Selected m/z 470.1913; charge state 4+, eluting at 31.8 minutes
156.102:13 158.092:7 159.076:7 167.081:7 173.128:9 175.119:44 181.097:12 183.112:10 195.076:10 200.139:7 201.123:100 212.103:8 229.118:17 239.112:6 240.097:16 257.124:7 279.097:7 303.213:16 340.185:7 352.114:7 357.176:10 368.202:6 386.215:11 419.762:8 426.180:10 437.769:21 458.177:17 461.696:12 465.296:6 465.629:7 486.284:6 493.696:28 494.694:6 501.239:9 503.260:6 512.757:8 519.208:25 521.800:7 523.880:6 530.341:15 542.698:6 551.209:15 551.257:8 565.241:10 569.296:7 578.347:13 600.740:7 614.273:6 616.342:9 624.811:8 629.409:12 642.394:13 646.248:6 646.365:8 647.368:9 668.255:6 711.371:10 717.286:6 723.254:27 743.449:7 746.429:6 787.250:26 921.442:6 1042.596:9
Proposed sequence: DIQQEYDAKC(+119.00)DQM(+15.99)R
ID confidence: 90%
Chemical formula: C73H116N22O30S3; Theoretical neutral mass: 1876.7390 Da; Matched intensity: 49%; Bond coverage: 9 of 13; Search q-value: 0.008; Observed mass: 1876.736 Da
Marked peaks: 175.119 [y1 +R]; 565.241 [y4 +DQM(+15.99)]; 787.250 [y5 +C(+119.00)]; 458.177 [y6 2+ +K]; 493.696 [y7 2+ +A]; 551.209 [y8 2+ +D]; 229.118 [b2 +DI]; 357.176 [b3 +Q]; 614.273 [b5 +QE]; 158.092 [y1-NH3]; 386.215 [y3-CH4SO]; 501.239 [y4-CH4SO]; 723.254 [y5-CH4SO]; 426.180 [y6-CH4SO 2+]; 461.696 [y7-CH4SO 2+]; 519.208 [y8-CH4SO 2+]; 542.698 [y8-NH3 2+]; 201.123 [a2]

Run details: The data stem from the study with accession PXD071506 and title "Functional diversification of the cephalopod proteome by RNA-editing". Species in the dataset: Homo sapiens and Doryteuthis pealeii. The peptides result from digestion with trypsin. The measurements used Orbitrap Exploris 480 as the mass spectrometer and HCD for fragmentation.